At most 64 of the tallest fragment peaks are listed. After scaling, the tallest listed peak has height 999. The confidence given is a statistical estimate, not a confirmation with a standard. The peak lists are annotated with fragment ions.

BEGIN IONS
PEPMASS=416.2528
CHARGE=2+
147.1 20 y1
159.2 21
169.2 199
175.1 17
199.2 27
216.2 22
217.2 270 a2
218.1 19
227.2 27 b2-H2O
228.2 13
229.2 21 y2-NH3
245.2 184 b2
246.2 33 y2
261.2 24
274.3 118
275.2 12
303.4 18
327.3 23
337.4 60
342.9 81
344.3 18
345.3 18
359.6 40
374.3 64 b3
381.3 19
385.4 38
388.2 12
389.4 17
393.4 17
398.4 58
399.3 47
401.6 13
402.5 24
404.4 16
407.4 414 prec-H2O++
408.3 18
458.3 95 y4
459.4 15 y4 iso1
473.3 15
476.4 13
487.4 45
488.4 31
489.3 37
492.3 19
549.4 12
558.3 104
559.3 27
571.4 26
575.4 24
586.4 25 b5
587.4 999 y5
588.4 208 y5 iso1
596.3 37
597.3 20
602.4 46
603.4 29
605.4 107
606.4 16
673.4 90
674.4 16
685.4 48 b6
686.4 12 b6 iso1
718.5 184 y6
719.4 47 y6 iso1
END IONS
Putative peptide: LMEVLVK
Probability: 0.98
Not ruled out: none in contention
Modified residues: none; Chemical formula: C38H70N8O10S; Bond coverage: 5 of 6; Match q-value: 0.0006; Observed mass: 830.491 Da

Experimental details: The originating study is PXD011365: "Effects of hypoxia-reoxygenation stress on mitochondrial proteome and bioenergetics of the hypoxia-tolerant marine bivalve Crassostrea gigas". Source organism: Magallana gigas. Sample details: material: gill mitochondria; extract: phosphoprotein-enriched mitochondrial proteins. Digestion was done with trypsin. Fragments were measured at unit resolution, so match them within 0.5 m/z.